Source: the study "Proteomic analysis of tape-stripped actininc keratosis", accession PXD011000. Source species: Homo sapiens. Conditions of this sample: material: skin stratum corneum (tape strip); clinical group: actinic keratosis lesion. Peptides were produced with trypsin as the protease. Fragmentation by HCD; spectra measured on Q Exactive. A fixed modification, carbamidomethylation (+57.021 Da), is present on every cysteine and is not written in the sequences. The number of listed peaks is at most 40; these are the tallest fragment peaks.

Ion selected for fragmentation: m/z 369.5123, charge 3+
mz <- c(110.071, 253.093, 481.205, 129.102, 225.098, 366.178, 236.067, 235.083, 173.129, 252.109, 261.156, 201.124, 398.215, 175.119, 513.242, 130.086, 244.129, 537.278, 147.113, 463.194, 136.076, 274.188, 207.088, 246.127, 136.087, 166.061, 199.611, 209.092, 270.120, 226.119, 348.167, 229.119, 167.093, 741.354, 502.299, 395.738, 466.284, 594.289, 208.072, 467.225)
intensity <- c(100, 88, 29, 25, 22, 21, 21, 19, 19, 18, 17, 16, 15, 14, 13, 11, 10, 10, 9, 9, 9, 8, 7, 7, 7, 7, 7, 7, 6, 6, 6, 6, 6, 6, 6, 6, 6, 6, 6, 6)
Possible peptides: {"DHLDIDHNK": "99%"}
Mods: none
Molecular formula: C46H71N15O17
Monoisotopic mass: 1105.5152 Da
Mass error: -0.1 ppm
Intensity explained: 74%
Cleavages seen: 7 of 8
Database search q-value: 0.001
Source protein: Filaggrin (FLG, P20930)
Protein positions: 59-67
Organism: Homo sapiens
Peptide ends: one end was not made by the enzyme
Residues whose order the peaks leave open: D1-H2
Annotated peaks: [(110.071, "H immonium"), (129.102, "y1-H2O"), (130.086, "y1-NH3"), (147.113, "y1"), (199.611, "y3²⁺"), (201.124, "int. LD-CO"), (225.098, "a2"), (229.119, "int. LD"), (235.083, "b2-H2O"), (244.129, "y2-NH3"), (252.109, "int. HN"), (253.093, "b2"), (261.156, "y2"), (348.167, "b3-H2O"), (366.178, "b3"), (398.215, "y3"), (463.194, "b4-H2O"), (481.205, "b4"), (513.242, "y4"), (594.289, "b5"), (741.354, "y6")]